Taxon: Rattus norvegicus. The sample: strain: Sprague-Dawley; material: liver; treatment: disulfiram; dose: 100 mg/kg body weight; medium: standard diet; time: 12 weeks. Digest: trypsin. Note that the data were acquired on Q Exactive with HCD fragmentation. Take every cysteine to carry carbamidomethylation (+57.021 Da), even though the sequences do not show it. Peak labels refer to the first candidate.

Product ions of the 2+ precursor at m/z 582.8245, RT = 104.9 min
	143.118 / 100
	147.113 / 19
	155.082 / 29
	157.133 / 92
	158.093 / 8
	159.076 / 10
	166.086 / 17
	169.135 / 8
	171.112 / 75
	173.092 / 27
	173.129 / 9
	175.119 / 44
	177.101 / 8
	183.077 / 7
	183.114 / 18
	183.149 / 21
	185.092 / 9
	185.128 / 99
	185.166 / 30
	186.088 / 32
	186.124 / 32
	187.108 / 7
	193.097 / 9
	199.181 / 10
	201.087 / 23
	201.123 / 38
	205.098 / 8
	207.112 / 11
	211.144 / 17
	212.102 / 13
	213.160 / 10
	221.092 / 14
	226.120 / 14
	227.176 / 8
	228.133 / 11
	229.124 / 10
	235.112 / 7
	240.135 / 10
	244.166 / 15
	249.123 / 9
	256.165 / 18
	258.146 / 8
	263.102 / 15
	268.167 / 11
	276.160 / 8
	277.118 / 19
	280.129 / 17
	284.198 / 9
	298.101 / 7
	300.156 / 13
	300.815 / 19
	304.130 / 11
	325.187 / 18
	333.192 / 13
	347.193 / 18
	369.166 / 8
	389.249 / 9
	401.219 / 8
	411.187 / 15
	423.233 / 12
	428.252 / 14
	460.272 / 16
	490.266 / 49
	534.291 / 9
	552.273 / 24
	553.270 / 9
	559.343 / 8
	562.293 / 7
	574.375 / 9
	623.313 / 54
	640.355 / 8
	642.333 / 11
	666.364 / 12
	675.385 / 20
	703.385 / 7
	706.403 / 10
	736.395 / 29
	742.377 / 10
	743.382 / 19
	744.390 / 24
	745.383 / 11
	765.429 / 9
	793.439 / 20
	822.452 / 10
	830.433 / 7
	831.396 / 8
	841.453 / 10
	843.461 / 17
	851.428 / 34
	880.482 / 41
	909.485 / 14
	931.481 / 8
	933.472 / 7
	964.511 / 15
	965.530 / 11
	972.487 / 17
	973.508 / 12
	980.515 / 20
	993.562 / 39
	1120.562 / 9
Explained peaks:
y1 +F 166.086
y2 +N 280.129
y7 822.452
y8 +S 909.485
y9 +A 980.515
b2 +LA 185.128
b3 +A 256.165
b5 +SF 490.266
b7 +GK 675.385
y2-NH3 263.102
b4-H2O 325.187
a2 157.133
int(FGK) 333.192
Assignment: LAASFGKPINF
Assignment confidence: 99%
Also possible: none found
Calculated mass: 1163.6339 Da
Bonds covered: 7 of 10
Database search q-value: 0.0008
Source protein: Dihydrolipoyl dehydrogenase, mitochondrial (Dld, Q6P6R2)
Species: Rattus norvegicus
Measured neutral mass: 1163.634 Da
Peptide ends: one end was not made by the enzyme
Stretches of unproven order: L1-A2, G6-K7, P8-I9